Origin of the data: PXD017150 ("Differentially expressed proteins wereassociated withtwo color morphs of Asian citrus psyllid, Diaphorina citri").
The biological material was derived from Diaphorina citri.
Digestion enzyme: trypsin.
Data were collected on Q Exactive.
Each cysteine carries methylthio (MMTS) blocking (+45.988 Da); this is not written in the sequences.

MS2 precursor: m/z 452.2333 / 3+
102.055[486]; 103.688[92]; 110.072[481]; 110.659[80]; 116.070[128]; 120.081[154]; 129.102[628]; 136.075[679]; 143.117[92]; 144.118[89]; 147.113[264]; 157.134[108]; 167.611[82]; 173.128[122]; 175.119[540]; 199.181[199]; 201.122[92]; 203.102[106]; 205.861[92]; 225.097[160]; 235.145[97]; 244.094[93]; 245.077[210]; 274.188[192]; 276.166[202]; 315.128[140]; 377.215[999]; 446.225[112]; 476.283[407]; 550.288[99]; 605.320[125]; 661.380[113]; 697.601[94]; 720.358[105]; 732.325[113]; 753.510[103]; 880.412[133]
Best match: KYLTEDEVTTR (confidence 99%)
Precursor mass error: +0.3 ppm
Explained intensity: 46%
Measured neutral mass: 1353.678 Da
Residues whose order the peaks leave open: K1-E5
Peak labels: 102.055 -> imm E | 136.075 -> imm Y | 175.119 -> y1 | 276.166 -> y2 | 377.215 -> y3 | 446.225 -> parent-H2O 3+ | 476.283 -> y4 | 605.320 -> y5 | 720.358 -> y6